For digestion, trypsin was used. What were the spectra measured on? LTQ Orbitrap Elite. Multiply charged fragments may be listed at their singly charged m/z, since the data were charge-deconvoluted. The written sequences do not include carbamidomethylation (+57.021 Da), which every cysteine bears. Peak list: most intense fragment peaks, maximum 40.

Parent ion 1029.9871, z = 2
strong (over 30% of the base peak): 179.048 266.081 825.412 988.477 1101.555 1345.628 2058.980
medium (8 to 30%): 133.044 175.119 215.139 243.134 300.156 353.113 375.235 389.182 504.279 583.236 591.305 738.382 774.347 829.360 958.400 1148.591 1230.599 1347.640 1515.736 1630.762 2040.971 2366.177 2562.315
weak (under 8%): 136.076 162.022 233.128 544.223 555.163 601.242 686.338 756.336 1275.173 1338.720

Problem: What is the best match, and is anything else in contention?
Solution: LEGEDGLDEIYSFSESLR (confidence 90%)

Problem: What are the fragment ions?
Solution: y8 = 988.477, y7 = 825.412, y11 = 1345.628, y9 = 1101.555, y10 = 1230.599, y5 = 591.305, y13 = 1515.736, b2 = 243.134, y14 = 1630.762, y6 = 738.382, b8 = 829.360, y3 = 375.235, y1 = 175.119, a2 = 215.139, b3 = 300.156, b9 = 958.400, y4 = 504.279, b6-H2O = 583.236, b5 = 544.223, Imm-Y = 136.076, b6 = 601.242